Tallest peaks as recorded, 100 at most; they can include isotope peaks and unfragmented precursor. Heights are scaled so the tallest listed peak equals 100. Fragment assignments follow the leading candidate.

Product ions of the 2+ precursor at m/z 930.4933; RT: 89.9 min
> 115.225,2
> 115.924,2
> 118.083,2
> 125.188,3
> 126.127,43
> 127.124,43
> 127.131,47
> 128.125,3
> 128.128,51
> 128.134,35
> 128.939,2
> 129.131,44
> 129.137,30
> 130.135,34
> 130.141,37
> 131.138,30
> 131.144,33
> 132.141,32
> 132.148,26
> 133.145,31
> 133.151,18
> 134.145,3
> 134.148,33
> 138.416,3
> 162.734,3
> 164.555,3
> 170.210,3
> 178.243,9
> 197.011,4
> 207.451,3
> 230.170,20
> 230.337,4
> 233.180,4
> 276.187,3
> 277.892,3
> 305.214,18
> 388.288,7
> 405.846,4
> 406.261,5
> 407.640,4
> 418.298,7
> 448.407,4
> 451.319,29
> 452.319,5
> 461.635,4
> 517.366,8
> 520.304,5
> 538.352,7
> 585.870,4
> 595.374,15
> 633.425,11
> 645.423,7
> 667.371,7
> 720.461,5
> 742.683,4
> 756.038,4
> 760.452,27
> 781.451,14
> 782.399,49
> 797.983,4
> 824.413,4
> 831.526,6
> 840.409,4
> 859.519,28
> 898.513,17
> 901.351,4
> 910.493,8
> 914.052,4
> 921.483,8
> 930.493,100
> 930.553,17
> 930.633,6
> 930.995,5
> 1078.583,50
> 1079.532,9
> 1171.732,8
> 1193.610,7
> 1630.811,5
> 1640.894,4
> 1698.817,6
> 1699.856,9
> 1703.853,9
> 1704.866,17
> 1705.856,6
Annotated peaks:
mz,ion
451.319,y1
538.352,y2
595.374,y3
781.451,y4
910.493,y5
1078.583,y7
1193.610,y8
406.261,b1
520.304,b2
667.371,b3
782.399,b4
1079.532,b7
921.483,p-H2O++
930.493,p++
305.214,cleaved tag
126.127,reporter ion
127.124,reporter ion
127.131,reporter ion
128.125,reporter ion
128.128,reporter ion
128.134,reporter ion
129.131,reporter ion
129.137,reporter ion
130.135,reporter ion
130.141,reporter ion
131.138,reporter ion
131.144,reporter ion
132.141,reporter ion
132.148,reporter ion
133.145,reporter ion
133.151,reporter ion
134.145,reporter ion
134.148,reporter ion
452.319,y1 13C
930.995,p++ 13C
What it could be:
* [TMTpro]-TNFDPAEWGSK[TMTpro] (confidence 99%)
Modifications: a TMTpro tag on the N-terminus and a TMTpro tag on K11
Chemical formula: C72[13C]14H128N16[15N]4O25
Mass error: +0.5 ppm
Cleavages seen: 9 of 10
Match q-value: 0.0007
Organism: Homo sapiens
Residues the ladder does not order: P5-A6

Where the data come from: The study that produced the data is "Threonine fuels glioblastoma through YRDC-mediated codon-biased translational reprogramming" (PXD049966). Species: Homo sapiens. Sample conditions: strain: GSC456; material: glioblastoma stem cells; health: glioblastoma; fraction: 04. Digest: trypsin. Mass spectrometer: Orbitrap Fusion Lumos. Fragmentation method: HCD.